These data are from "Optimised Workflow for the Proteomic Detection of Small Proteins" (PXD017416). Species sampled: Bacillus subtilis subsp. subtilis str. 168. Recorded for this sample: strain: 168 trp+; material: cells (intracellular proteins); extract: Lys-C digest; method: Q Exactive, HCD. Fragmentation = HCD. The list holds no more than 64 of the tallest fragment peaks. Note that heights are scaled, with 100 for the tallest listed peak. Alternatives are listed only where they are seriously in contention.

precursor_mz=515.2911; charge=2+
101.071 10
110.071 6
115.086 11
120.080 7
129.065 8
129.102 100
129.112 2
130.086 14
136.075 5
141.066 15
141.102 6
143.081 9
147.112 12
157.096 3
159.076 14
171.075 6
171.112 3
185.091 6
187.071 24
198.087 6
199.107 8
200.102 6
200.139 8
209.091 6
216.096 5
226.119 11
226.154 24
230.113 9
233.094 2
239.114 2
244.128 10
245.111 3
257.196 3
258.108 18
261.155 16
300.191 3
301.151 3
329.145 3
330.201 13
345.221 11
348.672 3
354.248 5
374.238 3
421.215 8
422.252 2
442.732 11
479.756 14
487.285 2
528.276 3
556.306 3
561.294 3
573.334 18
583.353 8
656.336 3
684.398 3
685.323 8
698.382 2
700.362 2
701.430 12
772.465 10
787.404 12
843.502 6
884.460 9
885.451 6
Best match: ADAAKAQLNK
Conf.: 90%
Modified residues: none
Mass error: +6.0 ppm
Share of listed intensity explained: 51%
Bonds covered: 8 of 9
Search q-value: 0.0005
From protein: Large ribosomal subunit protein bL20 (rplT, P55873)
Species: Bacillus subtilis
Residues whose order the peaks leave open: A1-D2
Peak labels: Imm-Q (101.071), y1-H2O (129.102), y1-NH3 (130.086), y1 (147.112), a2 (159.076), b2 (187.071), a3 (230.113), y2-NH3 (244.128), b3 (258.108), y2 (261.155), a4 (301.151), b4 (329.145), y3 (374.238), y8^2 (422.252), b6 (528.276), y5-NH3 (556.306), y5 (573.334), b7 (656.336), y6-NH3 (684.398), y6 (701.430), y7 (772.465), y8 (843.502)